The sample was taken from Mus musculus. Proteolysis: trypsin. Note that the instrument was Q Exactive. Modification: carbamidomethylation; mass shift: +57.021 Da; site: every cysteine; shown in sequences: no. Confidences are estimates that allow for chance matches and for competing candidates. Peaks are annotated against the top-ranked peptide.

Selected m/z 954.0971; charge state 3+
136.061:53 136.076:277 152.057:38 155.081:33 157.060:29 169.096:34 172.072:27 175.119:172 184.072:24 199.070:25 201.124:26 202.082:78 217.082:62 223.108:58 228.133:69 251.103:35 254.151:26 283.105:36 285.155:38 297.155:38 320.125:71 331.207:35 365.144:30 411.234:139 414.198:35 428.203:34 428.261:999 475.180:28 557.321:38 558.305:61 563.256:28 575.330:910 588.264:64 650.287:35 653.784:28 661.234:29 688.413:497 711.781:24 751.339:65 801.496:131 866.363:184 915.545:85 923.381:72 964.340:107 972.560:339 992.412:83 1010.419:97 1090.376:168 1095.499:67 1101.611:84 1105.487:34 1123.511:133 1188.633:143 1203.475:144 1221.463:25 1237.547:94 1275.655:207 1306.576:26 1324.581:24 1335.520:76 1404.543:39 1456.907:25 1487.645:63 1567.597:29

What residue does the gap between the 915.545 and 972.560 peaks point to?
Observed 57.015, residue mass 57.021, matched to glycine (G).

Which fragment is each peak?
175.119: y1
331.207: y3
428.261: y4
575.330: y5
688.413: y6
801.496: y7
915.545: y8
972.560: y9
1101.611: y10
1188.633: y11
1275.655: y12
661.234: b5
964.340: b8
1221.463: b11
1335.520: b12
711.781: b13²⁺
411.234: y4-NH3
558.305: y5-NH3
563.256: b5-H3PO4
650.287: b6-H3PO4
751.339: b7-H3PO4
866.363: b8-H3PO4
923.381: b9-H3PO4
1010.419: b10-H3PO4
1090.376: b10-H2O
1123.511: b11-H3PO4
1203.475: b11-H2O
1237.547: b12-H3PO4
1324.581: b13-H3PO4
1404.543: b13-H2O
1487.645: b14-H3PO4
1567.597: b14-H2O
155.081: int. PG
172.072: int. GN
184.072: int. NS-H2O
199.070: int. ES-H2O
201.124: int. SI
202.082: int. NS
217.082: int. ES
223.108: int. SY-CO
228.133: int. IN
251.103: int. SY
254.151: int. PGV
285.155: int. GNL
365.144: int. NSY
414.198: int. EGNL
136.076: immonium Y

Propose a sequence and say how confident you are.
[Gln->pyro-Glu]-QPS[Phospho]RESTDGSINSYSSEGNLIFPGVR - very likely; else [Gln->pyro-Glu]-QPSRES[Phospho]TDGSINSYSSEGNLIFPGVR - long shot

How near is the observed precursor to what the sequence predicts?
m/z calculated: 954.0977. Resulting error: -0.6 ppm.

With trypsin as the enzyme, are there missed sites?
Yes: after R4 (1 in all).